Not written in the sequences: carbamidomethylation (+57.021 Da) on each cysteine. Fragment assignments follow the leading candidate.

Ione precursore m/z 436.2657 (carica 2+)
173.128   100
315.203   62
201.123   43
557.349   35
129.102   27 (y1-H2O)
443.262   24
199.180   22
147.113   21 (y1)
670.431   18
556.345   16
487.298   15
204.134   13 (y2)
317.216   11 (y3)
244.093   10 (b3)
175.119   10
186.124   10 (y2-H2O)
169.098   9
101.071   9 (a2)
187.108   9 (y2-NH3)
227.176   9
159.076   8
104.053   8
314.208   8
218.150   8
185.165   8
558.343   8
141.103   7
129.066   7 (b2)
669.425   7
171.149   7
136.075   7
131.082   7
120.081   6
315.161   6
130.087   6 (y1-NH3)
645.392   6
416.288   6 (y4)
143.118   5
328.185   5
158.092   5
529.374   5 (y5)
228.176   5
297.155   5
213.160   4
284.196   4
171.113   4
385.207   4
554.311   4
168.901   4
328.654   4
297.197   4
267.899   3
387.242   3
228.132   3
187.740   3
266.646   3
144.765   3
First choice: AGDVLVLGK (fairly high)
Mods: none; Chemical formula: C39H70N10O12; Calculated monoisotopic mass: 870.5175 Da; Precursor error: -0.7 ppm; Share of listed intensity explained: 20%; Backbone bonds with an ion: 7 of 8; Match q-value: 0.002; Protein match: Selenide, water dikinase (selD, Q1LGJ8); Residues: 178-186; Neutral mass: 870.517 Da

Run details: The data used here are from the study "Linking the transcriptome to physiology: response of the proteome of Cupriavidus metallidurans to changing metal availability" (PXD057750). Sample species: Cupriavidus metallidurans CH34. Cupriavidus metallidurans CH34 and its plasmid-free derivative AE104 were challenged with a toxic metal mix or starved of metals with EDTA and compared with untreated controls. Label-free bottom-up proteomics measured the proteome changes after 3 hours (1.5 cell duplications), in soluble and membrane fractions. Digestion enzyme: trypsin. Acquisition details: instrument Orbitrap Exploris 480, fragmentation HCD.